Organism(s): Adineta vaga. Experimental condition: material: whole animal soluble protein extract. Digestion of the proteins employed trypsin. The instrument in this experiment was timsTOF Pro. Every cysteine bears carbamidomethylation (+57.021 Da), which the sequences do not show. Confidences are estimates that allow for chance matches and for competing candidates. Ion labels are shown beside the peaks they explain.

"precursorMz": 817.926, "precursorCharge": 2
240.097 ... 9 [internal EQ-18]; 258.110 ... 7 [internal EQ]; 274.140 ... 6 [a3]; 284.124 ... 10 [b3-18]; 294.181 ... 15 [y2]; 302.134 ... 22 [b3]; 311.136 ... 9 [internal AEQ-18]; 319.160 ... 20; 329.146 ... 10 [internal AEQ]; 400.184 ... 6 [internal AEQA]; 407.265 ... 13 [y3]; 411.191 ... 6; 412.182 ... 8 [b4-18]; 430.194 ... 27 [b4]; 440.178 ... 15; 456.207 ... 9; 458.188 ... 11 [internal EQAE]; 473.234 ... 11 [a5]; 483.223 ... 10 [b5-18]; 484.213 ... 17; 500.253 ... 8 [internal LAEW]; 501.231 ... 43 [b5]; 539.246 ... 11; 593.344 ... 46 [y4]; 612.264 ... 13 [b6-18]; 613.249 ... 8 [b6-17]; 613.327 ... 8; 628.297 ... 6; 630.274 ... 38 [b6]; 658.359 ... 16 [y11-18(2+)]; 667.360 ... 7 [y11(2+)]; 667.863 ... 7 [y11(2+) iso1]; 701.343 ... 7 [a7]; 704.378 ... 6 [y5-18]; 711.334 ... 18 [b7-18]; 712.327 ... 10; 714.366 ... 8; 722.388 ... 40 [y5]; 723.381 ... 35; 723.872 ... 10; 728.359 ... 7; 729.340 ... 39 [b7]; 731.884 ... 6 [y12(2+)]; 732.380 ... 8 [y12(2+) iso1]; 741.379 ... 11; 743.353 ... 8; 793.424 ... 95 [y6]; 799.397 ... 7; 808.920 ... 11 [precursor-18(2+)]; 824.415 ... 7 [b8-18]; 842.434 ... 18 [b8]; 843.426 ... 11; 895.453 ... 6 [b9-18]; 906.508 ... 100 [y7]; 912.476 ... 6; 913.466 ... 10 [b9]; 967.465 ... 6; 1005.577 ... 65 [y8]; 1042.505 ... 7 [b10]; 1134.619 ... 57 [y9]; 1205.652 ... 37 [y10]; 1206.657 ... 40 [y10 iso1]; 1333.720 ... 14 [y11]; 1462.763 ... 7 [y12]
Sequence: TAEQAEVLAEWLFK (99%)
Elemental formula: C76H115N17O23 | Monoisotopic mass: 1633.8352 Da | Share of listed intensity explained: 82% | Bonds covered: 11 of 13 | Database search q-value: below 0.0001 | Measured neutral mass: 1633.837 Da | Order taken from the database: T1-A2, F13-K14